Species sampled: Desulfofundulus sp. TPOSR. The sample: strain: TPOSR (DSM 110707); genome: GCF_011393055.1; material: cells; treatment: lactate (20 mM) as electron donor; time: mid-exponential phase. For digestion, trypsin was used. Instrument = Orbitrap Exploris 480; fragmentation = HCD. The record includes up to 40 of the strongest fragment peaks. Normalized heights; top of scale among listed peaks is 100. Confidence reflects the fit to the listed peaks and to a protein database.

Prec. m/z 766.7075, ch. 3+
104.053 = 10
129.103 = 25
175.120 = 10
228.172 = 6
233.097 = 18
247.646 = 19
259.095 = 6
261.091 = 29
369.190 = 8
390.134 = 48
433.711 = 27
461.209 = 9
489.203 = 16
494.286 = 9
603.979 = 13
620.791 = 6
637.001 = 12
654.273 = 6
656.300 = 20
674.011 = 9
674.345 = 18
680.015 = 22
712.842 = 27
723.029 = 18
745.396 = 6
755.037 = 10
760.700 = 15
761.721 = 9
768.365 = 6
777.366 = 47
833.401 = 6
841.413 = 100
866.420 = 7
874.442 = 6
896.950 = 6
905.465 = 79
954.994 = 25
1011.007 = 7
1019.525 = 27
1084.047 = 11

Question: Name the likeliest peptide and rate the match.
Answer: MEEVKKEIAATSDEQDYRR, 99%

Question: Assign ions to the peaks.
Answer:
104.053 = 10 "immonium M"
129.103 = 25 "?"
175.120 = 10 "y1"
228.172 = 6 "int(VK)"
233.097 = 18 "a2"
247.646 = 19 "y3++"
259.095 = 6 "int(EE)"
261.091 = 29 "b2"
369.190 = 8 "y5++"
390.134 = 48 "b3"
433.711 = 27 "y6++"
461.209 = 9 "a4"
489.203 = 16 "b4"
494.286 = 9 "y3"
603.979 = 13 "?"
620.791 = 6 "y10++"
637.001 = 12 "y16+++"
654.273 = 6 "?"
656.300 = 20 "y11++"
674.011 = 9 "?"
674.345 = 18 "?"
680.015 = 22 "y17+++"
712.842 = 27 "y12++"
723.029 = 18 "y18+++"
745.396 = 6 "b6"
755.037 = 10 "?"
760.700 = 15 "parent-H2O+++"
761.721 = 9 "?"
768.365 = 6 "y13-H2O++"
777.366 = 47 "y13++"
833.401 = 6 "?"
841.413 = 100 "y14++"
866.420 = 7 "y6"
874.442 = 6 "b7"
896.950 = 6 "y15-NH3++"
905.465 = 79 "y15++"
954.994 = 25 "y16++"
1011.007 = 7 "y17-NH3++"
1019.525 = 27 "y17++"
1084.047 = 11 "y18++"